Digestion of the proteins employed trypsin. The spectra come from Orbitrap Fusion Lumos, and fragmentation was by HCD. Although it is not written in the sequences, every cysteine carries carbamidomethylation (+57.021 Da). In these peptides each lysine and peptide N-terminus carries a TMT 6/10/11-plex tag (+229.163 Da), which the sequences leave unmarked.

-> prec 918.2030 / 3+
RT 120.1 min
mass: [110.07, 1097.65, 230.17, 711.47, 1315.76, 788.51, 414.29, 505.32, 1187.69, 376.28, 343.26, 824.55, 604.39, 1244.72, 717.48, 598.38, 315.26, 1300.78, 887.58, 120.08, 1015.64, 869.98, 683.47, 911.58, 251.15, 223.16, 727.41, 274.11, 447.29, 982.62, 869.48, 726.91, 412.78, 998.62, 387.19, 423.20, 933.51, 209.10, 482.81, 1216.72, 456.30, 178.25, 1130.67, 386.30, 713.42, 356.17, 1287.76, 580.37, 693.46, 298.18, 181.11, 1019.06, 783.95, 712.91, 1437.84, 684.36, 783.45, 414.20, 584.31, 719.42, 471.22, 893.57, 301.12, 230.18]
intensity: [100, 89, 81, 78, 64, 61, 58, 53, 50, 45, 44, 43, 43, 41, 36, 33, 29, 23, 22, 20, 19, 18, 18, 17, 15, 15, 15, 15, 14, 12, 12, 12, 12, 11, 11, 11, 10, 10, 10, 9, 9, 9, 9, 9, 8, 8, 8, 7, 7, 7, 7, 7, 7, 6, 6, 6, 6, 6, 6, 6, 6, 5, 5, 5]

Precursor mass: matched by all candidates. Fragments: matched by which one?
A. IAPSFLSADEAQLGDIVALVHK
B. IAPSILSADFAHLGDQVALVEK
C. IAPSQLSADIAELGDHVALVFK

The answer is B. Totals of matched b and y ions: 4 for A, 26 for B and 4 for C.

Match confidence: 99%
Identified fragments:
m/z 376.28: y1
m/z 505.32: y2
m/z 604.39: y3
m/z 717.48: y4
m/z 788.51: y5
m/z 887.58: y6
m/z 1015.64: y7
m/z 1130.67: y8
m/z 1187.69: y9
m/z 1300.78: y10
m/z 1437.84: y11
m/z 719.42: y11++
m/z 343.26: b1
m/z 414.29: b2
m/z 598.38: b4
m/z 711.47: b5
m/z 824.55: b6
m/z 911.58: b7
m/z 982.62: b8
m/z 1097.65: b9
m/z 1244.72: b10
m/z 1315.76: b11
m/z 726.91: b12++
m/z 783.45: b13++
m/z 869.48: b15++
m/z 933.51: b16++
m/z 998.62: y7-NH3
m/z 580.37: b4-H2O
m/z 693.46: b5-H2O
m/z 893.57: b7-H2O
m/z 315.26: a1
m/z 386.30: a2
m/z 683.47: a5
m/z 1216.72: a10
m/z 1287.76: a11
m/z 181.11: internal AH-CO
m/z 209.10: internal AH
m/z 223.16: internal HL-CO
m/z 251.15: internal HL
m/z 274.11: internal SAD
m/z 298.18: internal PSI
m/z 301.12: internal GDQ
m/z 356.17: internal FAH
m/z 387.19: internal LSAD
m/z 414.20: internal LGDQ
m/z 423.20: internal HLGD
m/z 110.07: Imm-H
m/z 120.08: Imm-F
m/z 230.17: whole tag
m/z 727.41: b12++ isotope
m/z 783.95: b13++ isotope
m/z 869.98: b15++ isotope